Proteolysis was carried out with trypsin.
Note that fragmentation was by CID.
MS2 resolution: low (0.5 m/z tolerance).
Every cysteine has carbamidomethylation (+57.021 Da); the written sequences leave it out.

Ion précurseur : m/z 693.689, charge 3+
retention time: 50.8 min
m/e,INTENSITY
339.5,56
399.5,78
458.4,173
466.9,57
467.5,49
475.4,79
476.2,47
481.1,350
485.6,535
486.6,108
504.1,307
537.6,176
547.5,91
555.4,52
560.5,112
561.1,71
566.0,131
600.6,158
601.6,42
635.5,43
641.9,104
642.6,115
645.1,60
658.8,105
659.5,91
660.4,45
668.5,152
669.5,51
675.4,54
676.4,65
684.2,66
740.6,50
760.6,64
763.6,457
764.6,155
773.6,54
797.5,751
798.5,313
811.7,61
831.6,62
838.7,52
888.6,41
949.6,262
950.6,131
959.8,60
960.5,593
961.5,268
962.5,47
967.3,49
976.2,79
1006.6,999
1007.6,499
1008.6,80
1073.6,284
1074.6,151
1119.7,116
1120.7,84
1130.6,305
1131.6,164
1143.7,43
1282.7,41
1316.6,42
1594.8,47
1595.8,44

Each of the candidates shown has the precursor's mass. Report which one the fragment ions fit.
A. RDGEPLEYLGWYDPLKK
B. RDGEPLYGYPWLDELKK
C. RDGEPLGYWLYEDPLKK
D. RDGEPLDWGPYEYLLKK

Candidate A, RDGEPLEYLGWYDPLKK. b and y ions matched in the spectrum: 28 for A, 8 for B, 15 for C and 7 for D.

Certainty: 0.99
Assigned peaks:
ion	m/z
b7(2+)	399.5
b4	458.4
y4-18	467.5
y7(2+)	475.4
b8(2+)	481.1
y4	485.6
y4 13C	486.6
y8(2+)	504.1
b9(2+)	537.6
b5	555.4
y9(2+)	560.5
b10(2+)	566.0
y5	600.6
y5 13C	601.6
y10(2+) or y16(3+)	641.9
b11(2+)	658.8
b6	668.5
b6 13C	669.5
b12(2+)	740.6
y6	763.6
y6 13C	764.6
b7	797.5
b7 13C	798.5
y13(2+)	811.7
y7	949.6
y7 13C	950.6
b8	960.5
b8 13C	961.5
b16(2+)	967.3
y8	1006.6
y8 13C	1007.6
b9	1073.6
b9 13C	1074.6
y9	1119.7
y9 13C	1120.7
b10	1130.6
b10 13C	1131.6
y10	1282.7
b11	1316.6
b13	1594.8
b13 13C	1595.8